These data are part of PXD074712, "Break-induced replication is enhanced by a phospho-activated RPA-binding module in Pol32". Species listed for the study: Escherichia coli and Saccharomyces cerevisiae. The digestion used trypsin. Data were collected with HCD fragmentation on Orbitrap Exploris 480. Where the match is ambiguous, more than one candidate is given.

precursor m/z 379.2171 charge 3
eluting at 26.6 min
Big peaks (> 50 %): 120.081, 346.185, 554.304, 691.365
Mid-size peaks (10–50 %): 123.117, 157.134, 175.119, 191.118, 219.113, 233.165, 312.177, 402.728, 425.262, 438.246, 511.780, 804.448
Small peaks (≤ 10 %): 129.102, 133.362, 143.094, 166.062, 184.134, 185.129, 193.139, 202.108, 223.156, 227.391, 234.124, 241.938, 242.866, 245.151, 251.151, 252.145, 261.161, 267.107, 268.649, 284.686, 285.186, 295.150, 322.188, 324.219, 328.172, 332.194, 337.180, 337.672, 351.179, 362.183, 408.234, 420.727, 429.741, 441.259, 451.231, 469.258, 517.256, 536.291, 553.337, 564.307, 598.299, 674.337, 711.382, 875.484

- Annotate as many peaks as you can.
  {"175.119": "y1+ +R", "312.177": "y2+ +H", "425.262": "y3+ +L", "554.304": "y4+ +E", "691.365": "y5+ +H", "346.185": "y5++", "804.448": "y6+ +L", "402.728": "y6++", "875.484": "y7+ +A", "438.246": "y7++", "511.780": "y8++ +F", "261.161": "b2+ +IF", "332.194": "b3+ +A", "711.382": "b6+ +LHE", "295.150": "y2-NH3+", "408.234": "y3-NH3+", "536.291": "y4-H2O+", "268.649": "y4-H2O++", "674.337": "y5-NH3+", "337.180": "y5-H2O++", "337.672": "y5-NH3++", "233.165": "a2+", "157.134": "int. AL-CO", "185.129": "int. AL", "191.118": "int. FA-CO", "219.113": "int. FA", "223.156": "int. LH-CO", "251.151": "int. LH", "267.107": "int. HE", "322.188": "int. ALH", "451.231": "int. ALHE", "469.258": "int. FALH", "517.256": "int. HELH", "120.081": "immonium F"}

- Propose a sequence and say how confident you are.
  {"IFALHELHR": "very strong"}

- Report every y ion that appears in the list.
  y1, y2, y3, y4, y5, y6, y7 and y8.